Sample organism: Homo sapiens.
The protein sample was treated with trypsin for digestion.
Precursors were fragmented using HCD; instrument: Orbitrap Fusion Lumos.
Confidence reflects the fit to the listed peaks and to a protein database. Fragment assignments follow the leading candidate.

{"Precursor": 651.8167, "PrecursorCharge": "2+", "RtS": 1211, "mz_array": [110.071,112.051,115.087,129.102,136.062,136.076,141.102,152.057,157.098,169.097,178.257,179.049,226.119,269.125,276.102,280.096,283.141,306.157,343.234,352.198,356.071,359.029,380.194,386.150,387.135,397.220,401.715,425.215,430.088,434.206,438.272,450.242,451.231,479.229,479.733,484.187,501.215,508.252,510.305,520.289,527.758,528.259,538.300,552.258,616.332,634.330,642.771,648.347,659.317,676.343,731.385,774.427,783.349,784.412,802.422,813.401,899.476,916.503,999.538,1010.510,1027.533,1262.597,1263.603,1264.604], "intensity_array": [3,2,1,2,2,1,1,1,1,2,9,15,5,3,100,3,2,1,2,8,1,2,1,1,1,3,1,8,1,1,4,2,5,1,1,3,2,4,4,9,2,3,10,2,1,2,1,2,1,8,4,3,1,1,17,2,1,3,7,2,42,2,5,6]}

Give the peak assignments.
276.102 [y2], 1027.533 [b10], 802.422 [b8], 179.049 [y1], 520.289 [b5], 352.198 [b3], 999.538 [a10], 226.119 [int. PQ], 451.231 [int. PAPNA], 508.252 [int. PNAPQ], 731.385 [b7], 484.187 [y4-NH3], 110.071 [imm(H)], 774.427 [a8], 501.215 [y4], 1010.510 [b10-NH3], 169.097 [int. PA], 283.141 [int. APN], 450.242 [b9++], 899.476 [b9], 401.715 [b8++], 141.102 [int. PA-CO], 306.157 [int. HPA], 387.135 [y3-NH3], 380.194 [int. PAPN], 784.412 [b8-H2O], 783.349 [y7], 386.150 [y3-H2O]

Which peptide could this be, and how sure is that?
TLHPAPNAPQPC[Carbamidomethyl]
Conf.: 0.99
Also possible: none

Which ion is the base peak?
The ion at m/z 276.102 is y2, corresponding to the last 2 residues (PC), charge 1+.

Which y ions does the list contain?
y1, y2, y4 and y7.

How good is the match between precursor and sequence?
We calculate m/z 651.8166, so the error is +0.1 ppm.

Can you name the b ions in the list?
b3, b5, b7, b8, b9 and b10.